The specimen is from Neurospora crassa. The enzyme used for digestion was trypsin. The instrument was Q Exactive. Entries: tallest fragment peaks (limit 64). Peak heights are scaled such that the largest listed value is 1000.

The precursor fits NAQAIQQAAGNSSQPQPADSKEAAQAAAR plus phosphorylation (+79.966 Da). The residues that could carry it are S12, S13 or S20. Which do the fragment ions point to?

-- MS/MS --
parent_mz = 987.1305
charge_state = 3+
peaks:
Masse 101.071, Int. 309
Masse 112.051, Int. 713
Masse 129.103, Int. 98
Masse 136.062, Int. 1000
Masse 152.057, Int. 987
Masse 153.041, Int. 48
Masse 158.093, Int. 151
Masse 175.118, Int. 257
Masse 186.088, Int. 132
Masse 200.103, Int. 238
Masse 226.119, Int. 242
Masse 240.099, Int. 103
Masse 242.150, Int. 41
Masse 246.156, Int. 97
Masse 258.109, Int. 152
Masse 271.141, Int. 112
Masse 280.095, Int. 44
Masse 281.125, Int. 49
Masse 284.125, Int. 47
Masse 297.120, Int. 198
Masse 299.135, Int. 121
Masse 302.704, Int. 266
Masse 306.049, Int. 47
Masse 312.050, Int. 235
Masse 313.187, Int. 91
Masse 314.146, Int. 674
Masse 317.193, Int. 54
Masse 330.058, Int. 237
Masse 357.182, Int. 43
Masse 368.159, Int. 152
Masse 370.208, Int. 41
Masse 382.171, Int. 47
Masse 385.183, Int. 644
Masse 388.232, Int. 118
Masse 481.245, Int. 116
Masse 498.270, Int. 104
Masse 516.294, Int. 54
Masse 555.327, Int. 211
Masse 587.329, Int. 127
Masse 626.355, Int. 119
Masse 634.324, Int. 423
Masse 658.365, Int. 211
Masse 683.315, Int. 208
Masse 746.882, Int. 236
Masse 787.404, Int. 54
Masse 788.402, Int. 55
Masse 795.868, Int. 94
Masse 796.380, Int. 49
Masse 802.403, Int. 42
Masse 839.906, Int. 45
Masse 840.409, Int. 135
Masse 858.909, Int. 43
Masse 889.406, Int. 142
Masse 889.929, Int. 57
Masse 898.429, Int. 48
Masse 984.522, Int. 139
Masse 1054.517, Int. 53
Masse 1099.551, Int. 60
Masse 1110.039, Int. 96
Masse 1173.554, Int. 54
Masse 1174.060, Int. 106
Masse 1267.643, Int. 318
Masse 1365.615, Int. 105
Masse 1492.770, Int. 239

Placement on S20 fits y(13)(2+) at 683.315, y(15)(2+) at 795.868 and y(13) at 1365.615; placement on S13 does not. On the basis of y(13)(2+) at 683.315, y(15)(2+) at 795.868 and y(13) at 1365.615, the site that fits is S20, not S12. NAQAIQQAAGNSSQPQPADS[Phospho]KEAAQAAAR, with S20 as the site.

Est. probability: 0.99
Annotation: {"b(3)": 314.146, "b(4)": 385.183, "y(13)-98(2+)": 634.324, "y(13)-98": 1267.643, "immonium Q": 101.071, "y(1)": 175.118, "int. QP": 226.119, "y(15)-98": 1492.770, "int. AQ": 200.103, "y(15)-98(2+)": 746.882, "y(7)": 658.365, "y(13)(2+)": 683.315, "b(3)-17": 297.120, "b(4)-17": 368.159, "a(2)": 158.093, "y(10)-98": 984.522, "b(2)": 186.088, "y(6)": 587.329, "y(4)": 388.232, "b(5)-17": 481.245, "int. AQA": 271.141, "b(24)-98(2+) isotope": 1174.060, "y(13)": 1365.615, "b(5)": 498.270, "y(2)": 246.156, "y(15)(2+)": 795.868, "int. QAI": 313.187, "y(11)-98": 1099.551, "y(8) isotope": 788.402, "y(3)": 317.193, "y(8)": 787.404, "b(24)-98(2+)": 1173.554, "y(5)": 516.294, "y(22)-98(2+)": 1054.517, "int. PAD": 284.125, "int. IQQ": 370.208, "int. IQ": 242.150}